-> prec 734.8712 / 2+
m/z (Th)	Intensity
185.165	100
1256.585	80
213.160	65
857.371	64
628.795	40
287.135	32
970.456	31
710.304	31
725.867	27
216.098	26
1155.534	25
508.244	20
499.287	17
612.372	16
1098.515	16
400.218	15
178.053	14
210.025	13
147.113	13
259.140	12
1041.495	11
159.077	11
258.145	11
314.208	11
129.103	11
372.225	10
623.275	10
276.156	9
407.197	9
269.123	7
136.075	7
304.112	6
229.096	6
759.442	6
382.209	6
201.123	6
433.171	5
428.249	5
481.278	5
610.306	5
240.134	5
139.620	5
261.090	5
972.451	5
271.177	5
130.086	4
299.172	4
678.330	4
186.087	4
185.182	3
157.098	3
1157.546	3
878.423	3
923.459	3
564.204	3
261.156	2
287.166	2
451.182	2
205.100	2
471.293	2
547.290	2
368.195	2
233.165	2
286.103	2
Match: IVTGGAIFSDTMEK (99%)
Mods: none; Elemental formula: C64H105N15O22S; Monoisotopic mass: 1467.7279 Da; Error: -0.1 ppm; Share of listed intensity explained: 83%; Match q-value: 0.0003; Precursor neutral mass: 1467.728 Da
Assigned peaks:
m/z 147.113: y1 +K
m/z 276.156: y2 +E
m/z 407.197: y3 +M
m/z 508.244: y4 +T
m/z 623.275: y5 +D
m/z 710.304: y6 +S
m/z 857.371: y7 +F
m/z 970.456: y8 +I
m/z 1041.495: y9 +A
m/z 1098.515: y10 +G
m/z 1155.534: y11 +G
m/z 1256.585: y12 +T
m/z 628.795: y12++
m/z 678.330: y13++ +V
m/z 213.160: b2 +IV
m/z 314.208: b3 +T
m/z 428.249: b5 +GG
m/z 499.287: b6 +A
m/z 612.372: b7 +I
m/z 759.442: b8 +F
m/z 129.103: y1-H2O
m/z 130.086: y1-NH3
m/z 258.145: y2-H2O
m/z 481.278: b6-H2O
m/z 185.165: a2
m/z 471.293: a6
m/z 725.867: parent-H2O++
m/z 159.077: int(TG)
m/z 186.087: int(GGA)
m/z 201.123: int(VT)
m/z 216.098: int(TGG)
m/z 261.090: int(ME)
m/z 286.103: int(SDT-H2O)
m/z 287.135: int(TGGA)
m/z 299.172: int(GGAI)
m/z 304.112: int(SDT)
m/z 451.182: int(FSDT)

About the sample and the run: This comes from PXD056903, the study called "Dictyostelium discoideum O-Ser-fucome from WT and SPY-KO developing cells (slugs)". Species of origin: Dictyostelium discoideum. Conditions of this sample: strain: AX3; genotype: wild type; treatment: immunoprecipitation with anti-O-Ser-fucose antibody; extract: anti-FOS immunoprecipitate. The proteins were cleaved with trypsin. MS/MS on Q Exactive Plus, fragmentation by HCD.